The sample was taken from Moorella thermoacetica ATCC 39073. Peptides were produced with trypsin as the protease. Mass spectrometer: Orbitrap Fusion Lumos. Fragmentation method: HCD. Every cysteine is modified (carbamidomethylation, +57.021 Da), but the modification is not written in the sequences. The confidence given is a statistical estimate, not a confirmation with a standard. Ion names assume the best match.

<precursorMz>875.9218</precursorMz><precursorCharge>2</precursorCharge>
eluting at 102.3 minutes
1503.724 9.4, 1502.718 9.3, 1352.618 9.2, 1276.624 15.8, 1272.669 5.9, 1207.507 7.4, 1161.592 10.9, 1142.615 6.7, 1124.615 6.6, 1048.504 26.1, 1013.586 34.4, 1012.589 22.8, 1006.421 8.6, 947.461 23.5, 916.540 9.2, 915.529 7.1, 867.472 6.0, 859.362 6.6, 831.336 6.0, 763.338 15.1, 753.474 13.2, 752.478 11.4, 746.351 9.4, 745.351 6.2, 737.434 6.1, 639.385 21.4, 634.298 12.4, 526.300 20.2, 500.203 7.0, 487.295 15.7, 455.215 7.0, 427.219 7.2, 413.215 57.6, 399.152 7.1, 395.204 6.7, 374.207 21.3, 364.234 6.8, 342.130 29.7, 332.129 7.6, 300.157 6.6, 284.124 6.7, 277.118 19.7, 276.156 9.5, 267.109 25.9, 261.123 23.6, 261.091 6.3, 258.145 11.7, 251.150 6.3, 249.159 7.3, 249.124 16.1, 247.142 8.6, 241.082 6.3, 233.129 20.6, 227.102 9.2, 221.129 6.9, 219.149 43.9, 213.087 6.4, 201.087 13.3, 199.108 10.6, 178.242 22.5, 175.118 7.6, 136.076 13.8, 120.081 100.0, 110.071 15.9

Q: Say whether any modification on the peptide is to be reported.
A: None to report.

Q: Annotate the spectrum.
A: 120.081 immonium F | 342.130 int. PED | 1048.504 y9 | 947.461 y8 | 249.124 b2 | 1276.624 y11 | 763.338 y6 | 634.298 y5 | 1161.592 y10 | 1503.724 y13+i | 1502.718 y13 | 332.129 int. AEM | 175.118 y1 | 455.215 int. PEDL | 221.129 a2

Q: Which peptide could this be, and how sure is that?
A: FTPEDLTALEAEMQR
Probability correct: 99%

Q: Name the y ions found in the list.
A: y1, y5, y6, y8, y9, y10, y11 and y13.

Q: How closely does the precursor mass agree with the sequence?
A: The theoretical m/z is 875.9195, which gives an error of +2.7 ppm.